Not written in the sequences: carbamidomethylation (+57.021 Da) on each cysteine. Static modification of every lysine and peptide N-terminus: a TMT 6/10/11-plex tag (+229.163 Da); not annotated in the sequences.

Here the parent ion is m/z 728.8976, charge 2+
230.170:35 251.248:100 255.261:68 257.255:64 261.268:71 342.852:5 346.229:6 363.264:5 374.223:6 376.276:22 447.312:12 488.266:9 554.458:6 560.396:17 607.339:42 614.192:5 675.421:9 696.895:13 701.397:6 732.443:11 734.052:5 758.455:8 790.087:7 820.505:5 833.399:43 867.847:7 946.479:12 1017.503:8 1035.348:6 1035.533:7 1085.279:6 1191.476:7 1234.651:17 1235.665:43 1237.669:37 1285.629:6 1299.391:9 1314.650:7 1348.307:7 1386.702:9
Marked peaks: 376.276 (y1 +K) | 447.312 (y2 +A) | 560.396 (y3 +I) | 675.421 (y4 +D) | 374.223 (b2 +GS) | 488.266 (b3 +N) | 758.455 (y5-CH4SO) | 833.399 (b6-CH4SO) | 946.479 (b7-CH4SO) | 346.229 (a2) | 696.895 (precursor-CH4SO++) | 230.170 (whole tag)
Best hit: GSNFM[+15.9949]DIAK - fairly confident
Mods: oxidation on M5
Bonds covered: 6 of 8
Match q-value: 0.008
Taxon: Mytilus galloprovincialis
Neutral mass: 1455.781 Da
Order taken from the database: G1-S2, F4-M5

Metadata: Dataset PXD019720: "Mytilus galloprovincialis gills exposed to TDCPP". Origin (species): Mytilus galloprovincialis. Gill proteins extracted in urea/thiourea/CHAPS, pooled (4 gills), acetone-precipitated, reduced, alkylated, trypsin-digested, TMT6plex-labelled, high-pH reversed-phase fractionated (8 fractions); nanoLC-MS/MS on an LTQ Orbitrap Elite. Recorded for this sample: run type: fraction series; material: gills; mixed conditions: control, solvent control (acetone) and TDCPP 10 µg/L at 7 and 28 days; extract: high pH reversed-phase peptide fraction; fraction: fraction 6. Digest: trypsin. Acquisition instrument: LTQ Orbitrap Elite.